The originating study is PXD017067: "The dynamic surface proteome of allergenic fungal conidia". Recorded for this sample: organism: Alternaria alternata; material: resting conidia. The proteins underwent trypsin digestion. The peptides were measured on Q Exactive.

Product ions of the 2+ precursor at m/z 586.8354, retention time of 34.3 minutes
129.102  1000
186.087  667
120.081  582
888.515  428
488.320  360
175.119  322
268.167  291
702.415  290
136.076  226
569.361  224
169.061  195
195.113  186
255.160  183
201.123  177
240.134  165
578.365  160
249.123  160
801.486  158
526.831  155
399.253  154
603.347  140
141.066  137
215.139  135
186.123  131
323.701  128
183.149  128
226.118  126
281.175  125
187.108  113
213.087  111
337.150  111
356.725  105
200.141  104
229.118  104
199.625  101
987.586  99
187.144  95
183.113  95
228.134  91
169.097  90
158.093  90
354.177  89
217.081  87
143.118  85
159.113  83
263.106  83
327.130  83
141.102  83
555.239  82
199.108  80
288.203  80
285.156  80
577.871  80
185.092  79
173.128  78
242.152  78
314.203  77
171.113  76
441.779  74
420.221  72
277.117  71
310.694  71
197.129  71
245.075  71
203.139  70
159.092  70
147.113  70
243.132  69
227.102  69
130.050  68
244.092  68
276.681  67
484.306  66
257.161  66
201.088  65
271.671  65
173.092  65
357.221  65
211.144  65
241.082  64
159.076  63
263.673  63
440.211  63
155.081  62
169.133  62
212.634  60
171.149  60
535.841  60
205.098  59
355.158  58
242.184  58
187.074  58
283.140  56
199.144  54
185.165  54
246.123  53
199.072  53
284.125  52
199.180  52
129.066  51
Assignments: a2 = 158.093, b2-NH3 = 169.061, y1 = 175.119, b2 = 186.087, a3 = 257.161, b3 = 285.156, b4-H2O = 354.177, b4-NH3 = 355.158, y3-H2O = 357.221, y4 = 488.320, y5 = 603.347, y6 = 702.415, y7 = 801.486, y8 = 888.515, y9 = 987.586
Sequence: ANVSVVDLTVR (prob. 99%)
Chemical formula: C50H89N15O17 | Matched intensity: 25% | Bond coverage: 7 of 10 | Measured neutral mass: 1171.656 Da